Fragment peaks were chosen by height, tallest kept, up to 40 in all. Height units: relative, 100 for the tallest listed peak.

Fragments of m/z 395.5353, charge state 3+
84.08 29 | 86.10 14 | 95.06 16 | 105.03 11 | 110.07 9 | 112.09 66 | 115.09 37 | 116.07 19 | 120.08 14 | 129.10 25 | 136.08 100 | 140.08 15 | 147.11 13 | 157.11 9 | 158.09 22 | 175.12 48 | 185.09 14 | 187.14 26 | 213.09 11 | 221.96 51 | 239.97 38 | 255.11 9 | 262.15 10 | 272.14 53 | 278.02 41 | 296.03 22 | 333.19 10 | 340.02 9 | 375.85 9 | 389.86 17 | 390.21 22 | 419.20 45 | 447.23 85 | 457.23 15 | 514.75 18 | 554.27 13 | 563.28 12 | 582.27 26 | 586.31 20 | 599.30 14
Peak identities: 175.12 -> y1 +R; 262.15 -> y2 +S; 333.19 -> y3 +A; 390.21 -> y4 +G; 447.23 -> y5 +G; 457.23 -> y8++ +FYR; 514.75 -> y9++ +D; 272.14 -> b2 +RD; 419.20 -> b3 +F; 582.27 -> b4 +Y; 157.11 -> y1-H2O; 158.09 -> y1-NH3; 586.31 -> y6-NH3; 255.11 -> b2-NH3; 554.27 -> a4; 389.86 -> p-NH3+++; 112.09 -> immonium R-NH3; 120.08 -> immonium F; 136.08 -> immonium Y
Candidate: RDFYRGGASR
Posterior probability: 99%
Monoisotopic mass: 1183.5847 Da
Explained intensity: 58%
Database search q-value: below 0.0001
Protein's organism: Leishmania tarentolae
Observed mass: 1183.584 Da

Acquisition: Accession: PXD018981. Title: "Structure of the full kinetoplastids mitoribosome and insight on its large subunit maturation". The study covers Leishmania tarentolae and Trypanosoma cruzi cruzi. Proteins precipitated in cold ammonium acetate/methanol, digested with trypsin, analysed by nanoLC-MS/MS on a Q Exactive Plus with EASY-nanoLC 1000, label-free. Digestion protease: trypsin.